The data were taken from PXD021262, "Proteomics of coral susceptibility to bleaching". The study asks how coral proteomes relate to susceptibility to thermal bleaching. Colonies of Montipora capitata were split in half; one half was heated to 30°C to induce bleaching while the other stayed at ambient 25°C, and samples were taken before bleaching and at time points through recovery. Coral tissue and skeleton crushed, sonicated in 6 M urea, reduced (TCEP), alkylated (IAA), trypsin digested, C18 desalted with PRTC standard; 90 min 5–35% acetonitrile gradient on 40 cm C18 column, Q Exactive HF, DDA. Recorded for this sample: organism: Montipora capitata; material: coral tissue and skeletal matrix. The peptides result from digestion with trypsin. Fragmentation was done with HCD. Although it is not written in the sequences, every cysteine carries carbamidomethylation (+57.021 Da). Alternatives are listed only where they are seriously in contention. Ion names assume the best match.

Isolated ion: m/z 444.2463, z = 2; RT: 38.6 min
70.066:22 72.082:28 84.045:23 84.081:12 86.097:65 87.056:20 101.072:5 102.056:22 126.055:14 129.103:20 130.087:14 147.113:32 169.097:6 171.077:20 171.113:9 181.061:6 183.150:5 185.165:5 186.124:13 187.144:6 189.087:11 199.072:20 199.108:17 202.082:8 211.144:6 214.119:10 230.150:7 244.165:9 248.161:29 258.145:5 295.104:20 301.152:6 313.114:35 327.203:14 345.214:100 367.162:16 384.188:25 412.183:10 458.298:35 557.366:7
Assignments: y1 = 147.113, y2 = 248.161, y3 = 345.214, y4 = 458.298, y5 = 557.366, y1-H2O = 129.103, y1-NH3 = 130.087, y2-H2O = 230.150, y3-H2O = 327.203, b2-H2O = 199.072, b3-H2O = 313.114, b4-H2O = 412.183, a1 = 102.056, a2 = 189.087, int. PT-CO = 171.113, int. LP-CO = 183.150, int. NV-CO = 186.124, int. PT = 199.108, int. SN = 202.082, int. LP = 211.144, int. NV = 214.119, int. SNV = 301.152, immonium P = 70.066, immonium V = 72.082, immonium E-H2O = 84.045, immonium K-NH3 = 84.081, immonium L/I = 86.097, immonium N = 87.056
First choice: ESNVLPTK
Probability: 99%
Alternative assignments: n/a
Bond coverage: 5 of 7 | Neutral mass: 886.478 Da | Stretches of unproven order: E1-N3